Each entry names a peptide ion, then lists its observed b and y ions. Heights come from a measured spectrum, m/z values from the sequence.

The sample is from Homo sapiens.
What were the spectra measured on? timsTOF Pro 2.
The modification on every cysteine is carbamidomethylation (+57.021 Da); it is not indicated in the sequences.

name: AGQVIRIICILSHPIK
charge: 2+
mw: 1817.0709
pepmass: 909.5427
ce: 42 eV
mz: [357.25, 625.38, 807.51, 1324.78, 1461.84]
abundance: [100, 44, 32, 5, 20]
label: ["y3", "b6", "y7", "b12", "b13"]

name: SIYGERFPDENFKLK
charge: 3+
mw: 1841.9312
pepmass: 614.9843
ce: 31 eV
mz: [260.20, 364.19, 388.29, 389.73, 421.21, 495.77, 533.25, 535.36, 569.30, 597.77, 647.35, 649.40, 706.35, 711.87, 728.33, 740.38, 778.45, 821.91, 853.42, 878.46, 893.47, 990.53, 1065.50, 1194.54]
abundance: [3, 5, 10, 8, 4, 6, 4, 4, 8, 4, 3, 1, 6, 7, 6, 22, 6, 100, 5, 4, 3, 4, 6, 4]
label: ["y2", "b3", "y3", "y6²⁺", "b4", "y8²⁺", "b9²⁺", "y4", "y9²⁺", "b10²⁺", "y10²⁺", "y5", "b6", "y11²⁺", "b12²⁺", "y12²⁺", "y6", "y13²⁺", "b7", "y14²⁺", "y7", "y8", "b9", "b10"]

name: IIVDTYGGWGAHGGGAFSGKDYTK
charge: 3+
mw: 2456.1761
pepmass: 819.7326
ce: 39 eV
mz: [227.18, 326.24, 411.22, 441.27, 542.32, 635.81, 662.82, 692.84, 705.38, 711.37, 726.85, 798.40, 819.42, 819.89, 848.40, 876.91, 945.47, 958.44, 1005.50, 1008.96, 1016.50, 1066.48, 1116.01, 1130.55, 1172.55, 1187.57, 1452.69]
abundance: [12, 36, 75, 50, 21, 63, 71, 14, 48, 24, 45, 29, 93, 56, 51, 94, 42, 11, 40, 17, 62, 49, 100, 24, 26, 35, 24]
label: ["b2", "b3", "y3", "b4", "b5", "b12²⁺", "y13²⁺", "b14²⁺", "b6", "y6", "y15²⁺", "y7", "b8", "y16²⁺", "y17²⁺", "y18²⁺", "y8", "y19²⁺", "b9", "y20²⁺", "y9", "y21²⁺", "y22²⁺", "y11", "y23²⁺", "y12", "y15"]

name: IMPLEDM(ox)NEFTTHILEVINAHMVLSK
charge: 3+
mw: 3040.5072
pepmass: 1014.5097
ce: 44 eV
mz: [446.30, 455.27, 584.31, 699.34, 1015.48, 1098.58, 1229.61, 1294.13, 1348.15, 1350.67, 1399.20]
abundance: [30, 36, 42, 58, 100, 95, 30, 81, 56, 59, 78]
label: ["y4", "b4", "b5", "b6", "b17²⁺", "y19²⁺", "y21²⁺", "y22²⁺", "b23²⁺", "y23²⁺", "y24²⁺"]

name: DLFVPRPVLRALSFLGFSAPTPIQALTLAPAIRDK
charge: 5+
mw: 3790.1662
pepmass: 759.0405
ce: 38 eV
mz: [350.21, 376.19, 418.24, 475.26, 584.86, 602.36, 699.41, 705.43, 732.94, 753.95, 770.45, 804.48, 806.47, 825.46, 853.00, 863.01, 883.54, 888.52, 891.52, 932.04, 965.06, 984.58, 1005.57, 1008.58, 1034.08, 1044.09, 1097.67, 1143.14, 1168.70, 1296.76, 1409.85, 1506.90]
abundance: [48, 21, 26, 18, 35, 14, 72, 31, 22, 100, 25, 27, 34, 15, 99, 28, 38, 65, 52, 29, 97, 43, 22, 38, 19, 35, 16, 7, 27, 8, 23, 14]
label: ["y6²⁺", "b3", "y3", "b4", "y11²⁺", "y5", "y6", "y13²⁺", "b13²⁺", "y14²⁺", "y7", "y15²⁺", "b14²⁺", "b7", "y16²⁺", "b15²⁺", "y8", "y17²⁺", "b16²⁺", "y18²⁺", "b17²⁺", "y9", "y19²⁺", "b18²⁺", "y20²⁺", "b19²⁺", "y10", "b21²⁺", "y11", "y12", "y13", "y14"]

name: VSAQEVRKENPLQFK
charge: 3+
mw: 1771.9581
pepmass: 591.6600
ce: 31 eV
mz: [294.18, 316.69, 386.20, 422.24, 502.28, 514.28, 535.32, 571.30, 580.33, 629.87, 632.38, 694.39, 740.40, 746.42, 758.42, 770.42, 793.94, 813.93, 837.45, 875.46, 898.51, 1003.56, 1141.60, 1159.66]
abundance: [16, 6, 13, 25, 21, 13, 19, 21, 16, 25, 9, 18, 21, 12, 34, 21, 100, 16, 91, 10, 18, 15, 9, 7]
label: ["y2", "y5²⁺", "b4", "y3", "y8²⁺", "b9²⁺", "y4", "b10²⁺", "y9²⁺", "y10²⁺", "y5", "y11²⁺", "b13²⁺", "y6", "y12²⁺", "b7", "y13²⁺", "b14²⁺", "y14²⁺", "y7", "b8", "y8", "b10", "y9"]

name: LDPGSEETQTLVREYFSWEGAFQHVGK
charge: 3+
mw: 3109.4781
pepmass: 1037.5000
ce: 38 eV
mz: [326.17, 440.26, 470.22, 568.32, 599.27, 623.30, 696.84, 715.39, 728.31, 778.37, 786.43, 829.36, 843.45, 859.92, 920.94, 933.45, 972.49, 976.97, 1027.02, 1070.01, 1134.53, 1163.04, 1171.55, 1192.10, 1198.56, 1256.62, 1270.62, 1272.09, 1321.14, 1336.12, 1364.65, 1392.67, 1393.16, 1404.65, 1441.69]
abundance: [100, 97, 78, 50, 86, 84, 92, 62, 55, 69, 50, 45, 24, 93, 58, 62, 65, 45, 15, 66, 78, 91, 65, 40, 25, 45, 43, 55, 44, 60, 35, 19, 24, 14, 58]
label: ["b3", "y4", "b5", "y5", "b6", "y11²⁺", "y12²⁺", "y6", "b7", "y13²⁺", "y7", "b8", "y8", "b15²⁺", "y15²⁺", "b16²⁺", "y9", "b17²⁺", "y17²⁺", "b18²⁺", "b19²⁺", "b20²⁺", "b11", "y20²⁺", "b21²⁺", "y21²⁺", "b12", "b22²⁺", "y22²⁺", "b23²⁺", "y23²⁺", "y12", "y24²⁺", "b24²⁺", "y25²⁺"]

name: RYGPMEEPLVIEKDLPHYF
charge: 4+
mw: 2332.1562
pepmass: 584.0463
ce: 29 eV
mz: [377.19, 474.25, 563.26, 581.30, 605.29, 630.83, 676.35, 687.38, 734.33, 735.90, 829.42, 863.37, 864.95, 919.47, 1048.51, 1161.59, 1260.66]
abundance: [60, 52, 16, 100, 46, 92, 47, 78, 61, 69, 49, 23, 99, 27, 30, 63, 28]
label: ["b3", "b4", "y4", "y9²⁺", "b5", "y10²⁺", "y5", "y11²⁺", "b6", "y12²⁺", "b14²⁺", "b7", "y14²⁺", "y7", "y8", "y9", "y10"]

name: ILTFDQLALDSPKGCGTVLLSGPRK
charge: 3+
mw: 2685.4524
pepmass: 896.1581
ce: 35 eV
mz: [227.18, 457.29, 544.32, 590.32, 657.40, 718.38, 735.42, 770.49, 778.93, 831.46, 836.45, 892.99, 902.50, 928.51, 958.99, 970.60, 985.05, 1049.08, 1106.59, 1115.59, 1130.61, 1180.13, 1217.64, 1230.65, 1244.68]
abundance: [59, 73, 37, 30, 24, 39, 51, 27, 65, 32, 53, 67, 12, 59, 66, 6, 100, 35, 80, 46, 11, 83, 27, 52, 18]
label: ["b2", "y4", "y5", "b5", "y6", "b6", "y14²⁺", "y7", "y15²⁺", "b7", "y16²⁺", "y17²⁺", "b8", "y18²⁺", "b18²⁺", "y9", "y19²⁺", "y20²⁺", "y21²⁺", "b21²⁺", "b10", "y22²⁺", "b11", "y23²⁺", "y12"]

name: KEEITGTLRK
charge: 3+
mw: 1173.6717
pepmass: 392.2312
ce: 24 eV
mz: [303.21, 329.67, 338.21, 387.19, 394.75, 416.30, 500.27, 514.79, 517.35, 523.80, 574.37, 601.32, 658.34, 675.41, 788.50]
abundance: [47, 11, 67, 64, 42, 43, 37, 32, 6, 57, 100, 66, 36, 47, 34]
label: ["y2", "b6²⁺", "y6²⁺", "b3", "y7²⁺", "y3", "b4", "b9²⁺", "y4", "y9²⁺", "y5", "b5", "b6", "y6", "y7"]

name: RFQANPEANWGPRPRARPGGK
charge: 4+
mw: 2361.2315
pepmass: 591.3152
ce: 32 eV
mz: [503.27, 574.84, 617.32, 667.88, 724.90, 760.42, 811.40, 843.41, 1028.49]
abundance: [47, 56, 100, 54, 67, 63, 32, 37, 42]
label: ["b4", "y11²⁺", "b5", "y12²⁺", "y13²⁺", "y14²⁺", "b14²⁺", "b7", "b9"]

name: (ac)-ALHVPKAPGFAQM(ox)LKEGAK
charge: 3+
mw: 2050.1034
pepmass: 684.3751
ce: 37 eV
mz: [275.17, 364.20, 404.21, 460.75, 463.27, 496.27, 530.80, 532.31, 566.32, 630.35, 645.39, 646.84, 682.36, 688.41, 759.45, 760.41, 792.43, 794.93, 844.46, 856.50, 912.99, 917.49, 920.49, 969.54, 991.52, 1060.59, 1131.63, 1138.59, 1195.61, 1292.67]
abundance: [59, 100, 36, 46, 36, 45, 22, 36, 35, 43, 28, 40, 53, 11, 33, 26, 53, 59, 36, 38, 31, 18, 18, 30, 13, 16, 19, 6, 43, 30]
label: ["y3", "b3", "y4", "y8²⁺", "b4", "y9²⁺", "b10²⁺", "y5", "b11²⁺", "b12²⁺", "y6", "y12²⁺", "y13²⁺", "b6", "b7", "b14²⁺", "y7", "y15²⁺", "y16²⁺", "b8", "y17²⁺", "b17²⁺", "y8", "y18²⁺", "y9", "b10", "b11", "y10", "y11", "y12"]

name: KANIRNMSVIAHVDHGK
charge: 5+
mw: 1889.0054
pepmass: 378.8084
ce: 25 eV
mz: [292.19, 314.18, 341.19, 349.21, 438.74, 456.22, 555.29, 668.37, 692.35, 697.41, 763.38]
abundance: [74, 87, 54, 100, 33, 26, 40, 55, 30, 47, 35]
label: ["b5²⁺", "b3", "y3", "b6²⁺", "y8²⁺", "y4", "y5", "b12²⁺", "y6", "b6", "y7"]